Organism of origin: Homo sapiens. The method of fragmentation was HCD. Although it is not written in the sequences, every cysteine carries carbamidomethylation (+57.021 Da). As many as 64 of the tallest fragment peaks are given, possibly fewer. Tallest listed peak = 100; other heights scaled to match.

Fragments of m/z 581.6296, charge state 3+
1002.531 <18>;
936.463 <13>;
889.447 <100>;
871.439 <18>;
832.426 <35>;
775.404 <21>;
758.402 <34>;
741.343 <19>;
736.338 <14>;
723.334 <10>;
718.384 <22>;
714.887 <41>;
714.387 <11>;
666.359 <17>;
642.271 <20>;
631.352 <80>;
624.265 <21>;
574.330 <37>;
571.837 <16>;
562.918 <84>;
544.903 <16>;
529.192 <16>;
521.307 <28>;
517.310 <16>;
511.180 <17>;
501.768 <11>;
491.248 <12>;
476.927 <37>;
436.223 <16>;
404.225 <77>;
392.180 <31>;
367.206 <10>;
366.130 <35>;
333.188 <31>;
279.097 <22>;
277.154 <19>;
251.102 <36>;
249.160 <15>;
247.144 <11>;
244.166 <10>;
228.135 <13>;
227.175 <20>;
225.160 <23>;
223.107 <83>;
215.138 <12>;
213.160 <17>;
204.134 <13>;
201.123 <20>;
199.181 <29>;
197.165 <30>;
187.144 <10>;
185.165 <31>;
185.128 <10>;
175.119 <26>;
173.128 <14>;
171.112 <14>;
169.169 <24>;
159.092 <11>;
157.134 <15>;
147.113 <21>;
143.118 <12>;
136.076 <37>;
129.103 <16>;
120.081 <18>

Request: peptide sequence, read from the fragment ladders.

The 3+ precursor at m/z 581.6296 corresponds to a neutral mass of 1741.867 Da.

Start at 19.018 (water plus a proton) and follow the y series from the C-terminus:
y1 175.119: +156.101 = R
y3 333.188: +158.069 = tentatively A + S, or G + T, order unknown
y4 404.225: +71.037 = A
y5 517.310: +113.085 = L/I
y6 574.330: +57.020 = G
y7 631.352: +57.022 = G
y8 718.384: +87.032 = S
y9 775.404: +57.020 = G
y10 832.426: +57.022 = G
y11 889.447: +57.021 = G
y12 1002.531: +113.084 = L/I
Going from the last y ion to the whole peptide (MH+): 740.34 = an unassigned stretch

The b ions, taken from the N-terminus, build up from a proton (1.007):
b2 251.102: +250.095 = tentatively S + Y, order unknown
b3 366.130: +115.028 = D
b4 529.192: +163.062 = Y
b5 642.271: +113.079 = L/I
b6 741.343: +99.072 = V

Result: <250.095>DYLVLGGGSGGLA<158.069>R, incomplete where a mass is shown. Any L could be I.

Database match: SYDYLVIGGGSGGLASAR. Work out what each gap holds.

250.095 = SY (calculated 250.095)
158.069 = SA (calculated 158.069)
Total: 1741.864 Da calculated, 1741.867 Da from the precursor.

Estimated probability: 0.99
Ions assigned:
175.119 → y1
333.188 → y3
404.225 → y4
517.310 → y5
574.330 → y6
631.352 → y7
718.384 → y8
775.404 → y9
832.426 → y10
889.447 → y11
1002.531 → y12
501.768 → y12++
251.102 → b2
366.130 → b3
529.192 → b4
642.271 → b5
741.343 → b6
871.439 → y11-H2O
436.223 → y11-H2O++
511.180 → b4-H2O
624.265 → b5-H2O
723.334 → b6-H2O
223.107 → a2
143.118 → int. IG-CO
157.134 → int. LA-CO
171.112 → int. IG
185.128 → int. LA
185.165 → int. LV-CO
213.160 → int. LV
228.135 → int. IGG
249.160 → int. YL-CO
277.154 → int. YL
279.097 → int. YD
392.180 → int. DYL
491.248 → int. DYLV
136.076 → immonium Y